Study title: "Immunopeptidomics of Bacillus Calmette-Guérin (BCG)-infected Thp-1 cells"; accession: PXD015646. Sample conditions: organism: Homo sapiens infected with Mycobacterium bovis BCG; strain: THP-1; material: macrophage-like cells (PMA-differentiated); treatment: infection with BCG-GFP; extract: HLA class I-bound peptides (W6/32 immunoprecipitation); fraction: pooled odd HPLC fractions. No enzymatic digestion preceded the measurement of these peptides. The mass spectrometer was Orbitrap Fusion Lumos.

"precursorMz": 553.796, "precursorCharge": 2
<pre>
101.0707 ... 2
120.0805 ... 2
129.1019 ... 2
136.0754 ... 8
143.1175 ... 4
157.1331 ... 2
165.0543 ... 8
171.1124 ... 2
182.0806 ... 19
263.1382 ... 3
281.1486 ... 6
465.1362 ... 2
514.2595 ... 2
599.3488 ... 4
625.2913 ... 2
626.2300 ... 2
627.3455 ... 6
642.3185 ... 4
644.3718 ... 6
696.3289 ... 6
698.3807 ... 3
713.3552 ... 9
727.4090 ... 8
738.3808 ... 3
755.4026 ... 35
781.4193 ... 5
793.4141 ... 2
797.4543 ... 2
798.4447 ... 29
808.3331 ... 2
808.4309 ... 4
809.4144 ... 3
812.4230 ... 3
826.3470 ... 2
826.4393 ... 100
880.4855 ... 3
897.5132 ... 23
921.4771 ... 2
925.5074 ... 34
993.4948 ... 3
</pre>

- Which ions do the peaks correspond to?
  * 182.08 = y1
* 281.15 = y2
* 993.49 = y8
* 514.26 = b4
* 627.35 = b5
* 755.40 = b6
* 826.44 = b7
* 925.51 = b8
* 263.14 = y2-H2O
* 738.38 = b6-NH3
* 808.43 = b7-H2O
* 809.41 = b7-NH3
* 599.35 = a5
* 727.41 = a6
* 798.44 = a7
* 897.51 = a8
* 143.12 = internal AV-CO
* 171.11 = internal AV
* 101.07 = Q immonium
* 136.08 = Y immonium

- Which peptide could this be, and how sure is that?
  LDRELQAVY, high

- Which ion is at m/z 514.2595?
  The m/z 514.2595 peak is b4, meaning the first 4 residues (LDRE), charge 1+.

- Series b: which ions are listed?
  b4, b5, b6, b7 and b8.

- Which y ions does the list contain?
  y1, y2 and y8.